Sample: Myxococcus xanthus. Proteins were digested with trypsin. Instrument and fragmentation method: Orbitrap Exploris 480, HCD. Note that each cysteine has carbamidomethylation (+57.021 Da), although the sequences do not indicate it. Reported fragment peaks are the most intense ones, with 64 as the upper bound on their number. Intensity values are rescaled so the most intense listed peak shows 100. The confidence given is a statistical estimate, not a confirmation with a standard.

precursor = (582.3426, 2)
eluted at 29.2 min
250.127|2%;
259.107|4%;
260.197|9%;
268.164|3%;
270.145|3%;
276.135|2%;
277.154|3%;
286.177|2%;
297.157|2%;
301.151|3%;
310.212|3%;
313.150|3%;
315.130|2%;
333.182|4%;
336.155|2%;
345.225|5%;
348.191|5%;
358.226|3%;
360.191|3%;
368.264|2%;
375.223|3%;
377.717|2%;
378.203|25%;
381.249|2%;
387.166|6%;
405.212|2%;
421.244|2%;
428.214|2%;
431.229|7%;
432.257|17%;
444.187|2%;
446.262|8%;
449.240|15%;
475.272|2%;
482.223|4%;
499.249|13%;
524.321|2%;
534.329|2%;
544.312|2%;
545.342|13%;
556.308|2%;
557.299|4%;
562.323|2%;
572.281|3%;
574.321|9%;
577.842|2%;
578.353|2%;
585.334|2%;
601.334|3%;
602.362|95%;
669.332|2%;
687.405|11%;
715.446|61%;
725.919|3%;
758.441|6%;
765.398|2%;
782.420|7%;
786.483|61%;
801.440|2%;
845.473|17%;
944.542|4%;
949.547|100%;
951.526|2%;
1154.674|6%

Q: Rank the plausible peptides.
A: TLYALGLSIGR [0.99]

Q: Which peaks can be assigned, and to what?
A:
ion	m/z
y3	345.225
y4	432.257
y5	545.342
y6	602.362
y7	715.446
y7(2+)	358.226
y8	786.483
y9	949.547
y9(2+)	475.272
b3	378.203
b4	449.240
b5	562.323
y6-NH3	585.334
b3-H2O	360.191
b4-H2O	431.229
b5-H2O	544.312
b6-H2O	601.334
a4	421.244
a5	534.329
internal LY	277.154
internal LYA	348.191
internal YALG	405.212
Probably co-isolated: EFQGKPLVSALQADLK, 3+, precursor 581.99. Ions: y2 260.197, y3 375.223, y4 446.262, y5 574.321, y6 687.405, y7 758.441, y8 845.473, y9 944.542, y11 1154.674